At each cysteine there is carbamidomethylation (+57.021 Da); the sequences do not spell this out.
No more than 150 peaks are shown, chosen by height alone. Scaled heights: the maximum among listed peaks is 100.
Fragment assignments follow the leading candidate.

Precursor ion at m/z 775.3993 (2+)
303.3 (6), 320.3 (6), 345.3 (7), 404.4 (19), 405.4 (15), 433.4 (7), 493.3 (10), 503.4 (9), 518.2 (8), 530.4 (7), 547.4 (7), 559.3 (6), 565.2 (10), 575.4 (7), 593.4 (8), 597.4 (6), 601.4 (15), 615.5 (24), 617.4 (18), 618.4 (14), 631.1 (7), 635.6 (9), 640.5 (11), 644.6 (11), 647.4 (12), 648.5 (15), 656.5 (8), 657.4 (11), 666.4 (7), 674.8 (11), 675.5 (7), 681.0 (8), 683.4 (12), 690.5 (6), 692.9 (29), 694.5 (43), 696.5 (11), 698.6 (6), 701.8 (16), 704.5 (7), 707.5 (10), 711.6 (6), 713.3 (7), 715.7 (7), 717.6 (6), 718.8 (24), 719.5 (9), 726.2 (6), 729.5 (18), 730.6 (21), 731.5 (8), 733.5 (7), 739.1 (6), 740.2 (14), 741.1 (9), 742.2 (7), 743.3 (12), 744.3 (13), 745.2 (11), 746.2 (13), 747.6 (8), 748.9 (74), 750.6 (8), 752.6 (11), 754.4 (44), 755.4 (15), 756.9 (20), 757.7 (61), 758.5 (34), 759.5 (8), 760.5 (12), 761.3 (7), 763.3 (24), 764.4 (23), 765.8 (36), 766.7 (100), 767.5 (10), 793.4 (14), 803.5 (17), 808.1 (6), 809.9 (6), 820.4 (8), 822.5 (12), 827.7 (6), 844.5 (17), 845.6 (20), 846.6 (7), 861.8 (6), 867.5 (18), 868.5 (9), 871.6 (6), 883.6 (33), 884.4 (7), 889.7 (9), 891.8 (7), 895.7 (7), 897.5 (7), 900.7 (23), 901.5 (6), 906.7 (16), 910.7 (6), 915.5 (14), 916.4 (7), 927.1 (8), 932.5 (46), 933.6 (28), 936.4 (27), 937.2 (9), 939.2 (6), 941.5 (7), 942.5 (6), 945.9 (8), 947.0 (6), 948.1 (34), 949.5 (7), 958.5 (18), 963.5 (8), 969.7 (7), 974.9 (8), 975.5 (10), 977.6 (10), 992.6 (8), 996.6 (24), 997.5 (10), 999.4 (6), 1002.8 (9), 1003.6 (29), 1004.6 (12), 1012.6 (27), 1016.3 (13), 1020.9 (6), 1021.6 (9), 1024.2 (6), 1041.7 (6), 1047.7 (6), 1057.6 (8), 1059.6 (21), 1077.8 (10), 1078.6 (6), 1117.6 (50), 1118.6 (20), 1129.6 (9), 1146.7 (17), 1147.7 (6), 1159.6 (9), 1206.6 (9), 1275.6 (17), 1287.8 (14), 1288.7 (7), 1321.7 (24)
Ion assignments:
ion	m/z
y3+	303.3
b3+	320.3
y4+	404.4
b4+	433.4
y5+	503.4
b5-NH3+	530.4
b5+	547.4
y11++	559.3
b6-NH3+	601.4
y6+	617.4
b6+	618.4
y13++	644.6
y7+	730.6
y7+ M+1	731.5
prec-H2O++	766.7
b8+	820.4
y8+	845.6
y8+ M+1	846.6
y9+	932.5
y10+	1003.6
y10+ M+1	1004.6
b10+	1047.7
y11+	1117.6
y11+ M+1	1118.6
b11+	1146.7
b11+ M+1	1147.7
y13+	1287.8
y13+ M+1	1288.7
Call: YVGINASDINVTAGR
Probability: 99%
Mods: none
Theoretical neutral mass: 1548.7896 Da
Explained intensity: 24%
Measured neutral mass: 1548.784 Da

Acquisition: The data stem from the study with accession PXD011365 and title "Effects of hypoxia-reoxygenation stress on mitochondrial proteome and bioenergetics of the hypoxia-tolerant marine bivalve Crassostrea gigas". The sample under study is from Magallana gigas. Conditions of this sample: material: gill mitochondria; extract: phosphoprotein-enriched mitochondrial proteins. The protein sample was treated with trypsin for digestion. Fragment m/z values are accurate only to about 0.5.